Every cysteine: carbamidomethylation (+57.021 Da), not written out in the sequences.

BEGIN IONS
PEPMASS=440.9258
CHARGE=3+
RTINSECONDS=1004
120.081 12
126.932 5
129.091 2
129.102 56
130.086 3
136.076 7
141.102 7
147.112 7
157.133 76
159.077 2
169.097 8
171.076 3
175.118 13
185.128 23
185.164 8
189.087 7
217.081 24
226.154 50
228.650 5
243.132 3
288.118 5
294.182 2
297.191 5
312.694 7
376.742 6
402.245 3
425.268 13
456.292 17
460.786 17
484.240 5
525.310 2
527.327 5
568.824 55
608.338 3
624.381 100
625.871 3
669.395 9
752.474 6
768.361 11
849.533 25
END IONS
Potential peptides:
#1 ALSEAPKPAPIAR - 99%
Elemental formula: C59H101N17O17 | Calculated monoisotopic mass: 1319.7561 Da | Matched intensity: 77% | Bond coverage: 9 of 12
Peak labels:
141.10  int. AP-CO
157.13  a2
169.10  int. AP
175.12  y1
185.13  b2
189.09  int. SE-CO
217.08  int. SE
226.15  int. PK
228.65  y4^2
288.12  int. SEA
297.19  int. APK
312.69  y6^2
376.74  y7^2
425.27  y8^2
456.29  y4
460.79  y9^2
525.31  y10^2
527.33  y5
568.82  y11^2
624.38  y6
752.47  y7
849.53  y8

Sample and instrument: Protease for the digest: trypsin. Ion dissociation was performed by HCD.